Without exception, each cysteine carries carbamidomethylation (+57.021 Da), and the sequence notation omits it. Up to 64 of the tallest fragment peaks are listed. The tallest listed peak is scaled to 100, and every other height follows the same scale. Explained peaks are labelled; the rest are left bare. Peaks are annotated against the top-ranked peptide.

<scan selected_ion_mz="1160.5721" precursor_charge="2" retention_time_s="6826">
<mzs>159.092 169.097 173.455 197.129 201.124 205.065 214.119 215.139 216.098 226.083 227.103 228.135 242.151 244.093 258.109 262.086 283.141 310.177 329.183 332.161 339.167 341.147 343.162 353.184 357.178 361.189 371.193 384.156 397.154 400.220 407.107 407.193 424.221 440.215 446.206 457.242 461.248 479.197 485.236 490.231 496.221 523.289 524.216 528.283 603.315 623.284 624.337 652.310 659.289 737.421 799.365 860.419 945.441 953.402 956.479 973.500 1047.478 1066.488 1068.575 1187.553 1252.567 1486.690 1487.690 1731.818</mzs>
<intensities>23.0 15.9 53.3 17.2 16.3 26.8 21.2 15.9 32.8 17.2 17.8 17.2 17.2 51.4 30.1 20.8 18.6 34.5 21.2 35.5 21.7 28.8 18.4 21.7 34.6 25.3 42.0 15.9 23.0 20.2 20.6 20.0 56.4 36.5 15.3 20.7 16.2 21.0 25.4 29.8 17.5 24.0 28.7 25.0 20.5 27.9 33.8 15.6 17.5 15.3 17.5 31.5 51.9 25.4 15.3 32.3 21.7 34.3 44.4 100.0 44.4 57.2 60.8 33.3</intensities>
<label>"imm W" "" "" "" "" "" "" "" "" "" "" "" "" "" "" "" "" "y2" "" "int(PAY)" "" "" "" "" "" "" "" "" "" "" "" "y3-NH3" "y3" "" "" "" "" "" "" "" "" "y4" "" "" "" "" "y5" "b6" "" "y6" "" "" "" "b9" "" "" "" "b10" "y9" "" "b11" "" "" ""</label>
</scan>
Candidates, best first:
#1 KFGFGDGEDIWPAYLTVNYK [strong]
Modified residues: none | Molecular formula: C111H154N24O31 | Monoisotopic mass: 2319.1212 Da | Bonds covered: 9 of 19 | Protein match: 34 kDa membrane antigen (HMPREF0397_0432, D5RB47) | Species: Fusobacterium nucleatum | Residues the ladder does not order: K1-D6, G7-D9, P12-Y14, Y19-K20

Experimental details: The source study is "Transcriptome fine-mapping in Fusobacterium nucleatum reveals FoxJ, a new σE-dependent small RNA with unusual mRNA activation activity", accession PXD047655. In terms of species, the sample is from Fusobacterium nucleatum subsp. nucleatum ATCC 23726. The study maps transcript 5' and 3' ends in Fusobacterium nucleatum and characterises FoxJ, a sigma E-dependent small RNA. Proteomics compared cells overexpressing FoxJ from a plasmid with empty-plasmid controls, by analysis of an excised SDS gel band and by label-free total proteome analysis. The sample: strain: ATCC 23726; material: cells; genome: NZ_CP028109.1. Digestion was done with trypsin. Instrument: Orbitrap Fusion (fragmentation by HCD).